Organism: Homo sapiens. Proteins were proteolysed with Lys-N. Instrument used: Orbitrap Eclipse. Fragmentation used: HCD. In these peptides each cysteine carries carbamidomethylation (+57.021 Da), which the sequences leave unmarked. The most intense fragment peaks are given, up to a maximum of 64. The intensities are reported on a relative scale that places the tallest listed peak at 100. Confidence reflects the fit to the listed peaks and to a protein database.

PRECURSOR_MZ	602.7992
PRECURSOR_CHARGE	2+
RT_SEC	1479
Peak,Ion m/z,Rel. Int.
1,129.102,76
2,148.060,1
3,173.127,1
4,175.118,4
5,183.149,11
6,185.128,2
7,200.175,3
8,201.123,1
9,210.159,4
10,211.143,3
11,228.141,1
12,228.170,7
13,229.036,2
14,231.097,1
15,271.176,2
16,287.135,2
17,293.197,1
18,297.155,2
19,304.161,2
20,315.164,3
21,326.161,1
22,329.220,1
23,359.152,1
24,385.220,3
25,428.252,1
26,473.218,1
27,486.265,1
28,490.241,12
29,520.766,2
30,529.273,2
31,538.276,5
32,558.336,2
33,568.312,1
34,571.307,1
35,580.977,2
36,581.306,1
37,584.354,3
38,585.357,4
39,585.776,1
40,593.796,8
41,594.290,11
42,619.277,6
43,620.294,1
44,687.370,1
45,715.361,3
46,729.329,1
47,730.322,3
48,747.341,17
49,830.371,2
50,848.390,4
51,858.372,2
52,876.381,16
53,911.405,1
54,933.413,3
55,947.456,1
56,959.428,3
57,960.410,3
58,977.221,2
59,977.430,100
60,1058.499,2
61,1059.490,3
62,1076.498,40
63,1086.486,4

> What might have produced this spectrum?
- KVTEQEWRE: firm, 99%

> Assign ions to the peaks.
148.06: y1; 173.13: int(VT-CO); 200.18: a2; 201.12: int(VT); 210.16: b2-H2O; 211.14: b2-NH3; 228.17: b2; 231.10: int(TE); 287.14: y2-NH3; 304.16: y2; 329.22: b3; 473.22: y3-NH3; 490.24: y3; 520.77: b8-NH3++; 529.27: b8++; 568.31: b5-H2O; 593.80: precursor-H2O++; 594.29: precursor-NH3++; 619.28: y4; 687.37: a6; 715.36: b6; 729.33: y5-H2O; 747.34: y5; 858.37: y6-H2O; 876.38: y6; 959.43: y7-H2O; 960.41: y7-NH3; 977.43: y7; 1076.50: y8

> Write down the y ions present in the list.
y1, y2, y3, y4, y5, y6, y7 and y8.

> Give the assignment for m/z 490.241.
Ion y3 is the peak at m/z 490.241: the last 3 residues (WRE), charge 1+.

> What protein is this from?
Clathrin light chain B (CLTB, P09497), residues 122 to 130.

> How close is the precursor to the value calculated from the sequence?
Using the theoretical m/z of 602.8015, one obtains an error of -3.8 ppm.